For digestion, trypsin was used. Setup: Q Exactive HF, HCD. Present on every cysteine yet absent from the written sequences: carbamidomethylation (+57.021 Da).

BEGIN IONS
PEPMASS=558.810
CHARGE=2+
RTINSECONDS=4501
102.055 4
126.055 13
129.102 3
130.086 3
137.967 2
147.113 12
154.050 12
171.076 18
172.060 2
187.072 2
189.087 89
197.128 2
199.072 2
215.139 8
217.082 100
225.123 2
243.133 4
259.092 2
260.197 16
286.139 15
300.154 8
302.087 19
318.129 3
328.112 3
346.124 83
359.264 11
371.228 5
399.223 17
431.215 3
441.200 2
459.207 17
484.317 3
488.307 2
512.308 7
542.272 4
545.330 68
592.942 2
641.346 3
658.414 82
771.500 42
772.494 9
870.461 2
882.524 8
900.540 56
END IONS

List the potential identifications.
SEEIIGEVIK
Confidence: firm

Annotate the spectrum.
102.055: immonium E; 129.102: y(1)-H2O+; 130.086: y(1)-NH3+; 147.113: y(1)+; 187.072: int GE; 189.087: a(2)+; 199.072: b(2)-H2O+; 215.139: int EI-CO; 217.082: b(2)+; 225.123: int EI-H2O; 243.133: int EI; 259.092: int EE; 260.197: y(2)+; 286.139: int GEV; 300.154: int IGE; 318.129: a(3)+; 328.112: b(3)-H2O+; 346.124: b(3)+; 359.264: y(3)+; 399.223: int IGEV; 431.215: a(4)+; 441.200: b(4)-H2O+; 459.207: b(4)+; 488.307: y(4)+; 545.330: y(5)+; 658.414: y(6)+; 771.500: y(7)+; 882.524: y(8)-H2O+; 900.540: y(8)+

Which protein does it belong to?
Oxidoreductase (BSQ49_00865, A0A3Q8CJH6, Liquorilactobacillus hordei), residues 64 to 73.